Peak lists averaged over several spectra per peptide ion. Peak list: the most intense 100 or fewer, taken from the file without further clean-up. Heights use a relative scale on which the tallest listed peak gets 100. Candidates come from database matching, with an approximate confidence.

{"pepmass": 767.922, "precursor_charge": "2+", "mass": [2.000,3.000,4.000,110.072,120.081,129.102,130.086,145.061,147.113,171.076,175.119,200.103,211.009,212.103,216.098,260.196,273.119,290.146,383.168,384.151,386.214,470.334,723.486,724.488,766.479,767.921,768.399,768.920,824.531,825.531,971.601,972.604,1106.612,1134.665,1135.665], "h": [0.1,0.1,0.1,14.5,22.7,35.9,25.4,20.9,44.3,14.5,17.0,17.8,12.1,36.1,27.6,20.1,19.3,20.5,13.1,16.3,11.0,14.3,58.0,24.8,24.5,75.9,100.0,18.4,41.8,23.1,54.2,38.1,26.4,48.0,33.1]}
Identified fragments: 147.113: y1, 260.196: y2, 470.334: y4, 723.486: y6, 824.531: y7, 971.601: y8, 1134.665: y9, 145.061: b2, 216.098: b3, 273.119: b4, 129.102: y1-H2O, 130.086: y1-NH3, 383.168: b5-H2O, 384.151: b5-NH3, 767.921: precursor^2+, 120.081: immonium F, 724.488: y6 13C, 825.531: y7 13C, 972.604: y8 13C, 1135.665: y9 13C
Peptide call: SGAGQYFTPRPLIK [0.99]
Elemental formula: C71H111N19O19
Monoisotopic mass: 1533.8304 Da
Bond coverage: 10 of 13
Organism: Escherichia coli

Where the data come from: Source species: Escherichia coli. The peptide ions were fragmented by HCD.